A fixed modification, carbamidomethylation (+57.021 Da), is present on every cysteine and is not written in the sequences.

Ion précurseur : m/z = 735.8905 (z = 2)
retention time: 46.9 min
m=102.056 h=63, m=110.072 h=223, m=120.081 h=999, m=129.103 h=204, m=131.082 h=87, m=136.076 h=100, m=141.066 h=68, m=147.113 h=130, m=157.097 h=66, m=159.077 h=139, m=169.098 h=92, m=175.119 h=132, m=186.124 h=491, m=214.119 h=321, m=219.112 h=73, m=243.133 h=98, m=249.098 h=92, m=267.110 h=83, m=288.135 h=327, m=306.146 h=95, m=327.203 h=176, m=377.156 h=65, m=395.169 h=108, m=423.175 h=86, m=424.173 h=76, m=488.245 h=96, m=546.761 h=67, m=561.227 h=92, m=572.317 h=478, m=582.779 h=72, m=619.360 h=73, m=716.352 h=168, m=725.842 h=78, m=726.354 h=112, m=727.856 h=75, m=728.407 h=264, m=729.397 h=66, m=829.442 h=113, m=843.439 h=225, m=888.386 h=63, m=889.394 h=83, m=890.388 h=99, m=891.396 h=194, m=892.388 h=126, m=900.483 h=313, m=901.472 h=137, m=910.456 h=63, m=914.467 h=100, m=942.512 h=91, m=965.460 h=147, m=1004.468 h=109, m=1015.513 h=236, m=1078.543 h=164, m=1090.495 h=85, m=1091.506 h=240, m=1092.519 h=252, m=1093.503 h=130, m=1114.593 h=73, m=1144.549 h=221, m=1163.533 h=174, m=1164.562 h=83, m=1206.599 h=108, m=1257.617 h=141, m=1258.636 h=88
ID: NVLETADGVPVNSR
P(correct): 99%
PTMs: none
Elemental formula: C61H103N19O23
Error: +12.9 ppm
Bond coverage: 8 of 13
Protein: Disco-interacting protein 2 homolog A (Dip2a, Q8BWT5)
Location: 207-220
Protein's organism: Mus musculus
Neutral mass: 1469.766 Da
Peak assignments: 186.124: a2, 572.317: y5, 214.119: b2, 728.407: y7, 1015.513: y10, 843.439: y8, 1144.549: y11, 327.203: b3, 1078.543: b11-17, 175.119: y1, 914.467: y9, 102.056: E immonium

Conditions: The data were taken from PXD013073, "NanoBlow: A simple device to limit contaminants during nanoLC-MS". The sample is from Mus musculus. Sample details: material: brain tryptic digest; dose: 100 ng peptide injected. Proteolysis was carried out with trypsin. Acquisition details: instrument Q Exactive, fragmentation HCD.